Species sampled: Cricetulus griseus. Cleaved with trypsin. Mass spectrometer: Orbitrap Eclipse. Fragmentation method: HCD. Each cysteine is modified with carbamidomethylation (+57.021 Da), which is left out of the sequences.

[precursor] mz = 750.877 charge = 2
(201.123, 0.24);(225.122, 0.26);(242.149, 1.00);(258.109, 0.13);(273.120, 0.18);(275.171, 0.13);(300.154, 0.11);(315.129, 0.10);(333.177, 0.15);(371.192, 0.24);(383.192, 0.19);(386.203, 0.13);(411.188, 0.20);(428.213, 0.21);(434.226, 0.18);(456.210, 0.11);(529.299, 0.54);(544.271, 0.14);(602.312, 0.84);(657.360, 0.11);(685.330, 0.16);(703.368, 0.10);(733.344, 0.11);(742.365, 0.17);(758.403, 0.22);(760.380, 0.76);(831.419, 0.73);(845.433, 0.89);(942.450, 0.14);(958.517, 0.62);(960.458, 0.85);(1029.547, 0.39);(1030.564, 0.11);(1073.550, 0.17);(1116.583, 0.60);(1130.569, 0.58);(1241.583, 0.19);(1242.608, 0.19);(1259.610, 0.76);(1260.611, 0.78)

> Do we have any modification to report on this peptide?
No reportable modification.

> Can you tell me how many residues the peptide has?
Peptide length = 15 residues.

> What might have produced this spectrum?
LQEGLEAGTPATGEK
Confidence: almost certain, 99%

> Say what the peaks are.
{"225.12": "b2-NH3", "242.15": "b2", "258.11": "int QE", "300.15": "int EGL", "315.13": "int QEG", "333.18": "y3", "371.19": "b3", "411.19": "b4-NH3", "428.21": "b4", "434.23": "y4", "456.21": "int PATGE", "602.31": "y6", "685.33": "y14-H2O++", "703.37": "y7", "742.37": "prec-NH3++", "760.38": "y8", "831.42": "y9", "942.45": "y10-H2O", "960.46": "y10", "1073.55": "y11", "1130.57": "y12", "1241.58": "y13-H2O", "1259.61": "y13", "1260.61": "y13 isotope"}

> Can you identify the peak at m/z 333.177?
What appears at m/z 333.177 is y3, namely the last 3 residues (GEK), charge 1+.

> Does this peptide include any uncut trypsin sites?
No missed cleavages.